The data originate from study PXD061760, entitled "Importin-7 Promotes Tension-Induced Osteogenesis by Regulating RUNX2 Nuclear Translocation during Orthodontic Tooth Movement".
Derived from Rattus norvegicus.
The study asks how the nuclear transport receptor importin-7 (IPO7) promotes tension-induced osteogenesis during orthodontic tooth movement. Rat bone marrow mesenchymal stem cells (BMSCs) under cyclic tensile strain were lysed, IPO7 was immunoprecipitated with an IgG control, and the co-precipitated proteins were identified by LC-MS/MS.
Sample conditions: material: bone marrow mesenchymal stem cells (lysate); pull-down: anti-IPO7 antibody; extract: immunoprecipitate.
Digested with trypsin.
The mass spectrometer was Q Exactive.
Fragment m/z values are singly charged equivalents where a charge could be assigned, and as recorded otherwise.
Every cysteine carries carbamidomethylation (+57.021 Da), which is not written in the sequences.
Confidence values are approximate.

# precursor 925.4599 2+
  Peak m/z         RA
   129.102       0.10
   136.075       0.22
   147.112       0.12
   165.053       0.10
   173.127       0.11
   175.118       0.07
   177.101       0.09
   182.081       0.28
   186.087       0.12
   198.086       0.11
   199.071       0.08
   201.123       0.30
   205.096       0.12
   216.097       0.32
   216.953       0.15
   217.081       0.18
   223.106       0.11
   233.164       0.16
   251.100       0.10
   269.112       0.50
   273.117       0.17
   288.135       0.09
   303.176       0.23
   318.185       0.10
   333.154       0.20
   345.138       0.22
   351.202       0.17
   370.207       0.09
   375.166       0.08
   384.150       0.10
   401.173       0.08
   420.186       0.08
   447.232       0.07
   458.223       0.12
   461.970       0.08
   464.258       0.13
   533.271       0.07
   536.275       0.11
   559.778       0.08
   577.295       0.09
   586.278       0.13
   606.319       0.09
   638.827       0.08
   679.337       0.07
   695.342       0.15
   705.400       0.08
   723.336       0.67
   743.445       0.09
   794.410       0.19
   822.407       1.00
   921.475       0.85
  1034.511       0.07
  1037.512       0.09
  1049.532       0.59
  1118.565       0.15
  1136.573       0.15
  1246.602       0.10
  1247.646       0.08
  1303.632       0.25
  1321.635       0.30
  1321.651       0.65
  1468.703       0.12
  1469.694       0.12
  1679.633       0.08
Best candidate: SEQLQHVVQSQGFISY (confident)
PTMs: none; Molecular formula: C82H124N22O27; Calculated monoisotopic mass: 1848.9006 Da; Precursor mass error: +2.5 ppm; Backbone bonds with an ion: 13 of 15; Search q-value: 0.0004; Specificity: one end was not made by the enzyme
Peak labels: 136.08: immonium Y, 173.13: internal IS-CO, 177.10: internal GF-CO, 182.08: y1+, 186.09: internal QG, 198.09: internal QS-H2O, 199.07: b2-H2O+, 201.12: internal IS, 205.10: internal GF, 216.10: internal QS, 217.08: b2+, 251.10: y2-H2O+, 269.11: y2+, 273.12: internal SQG, 333.15: internal QGF, 345.14: b3+, 370.21: internal QLQ, 420.19: internal SQGF, 458.22: b4+, 464.26: internal QHVV, 559.78: b10-H2O++, 586.28: b5+, 695.34: a6+, 723.34: b6+, 794.41: a7+, 822.41: b7+, 921.48: b8+, 1049.53: b9+, 1118.57: b10-H2O+, 1136.57: b10+, 1246.60: b11-H2O+, 1303.63: b12-H2O+, 1321.65: b12+, 1468.70: b13+, 1469.69: b13+ M+1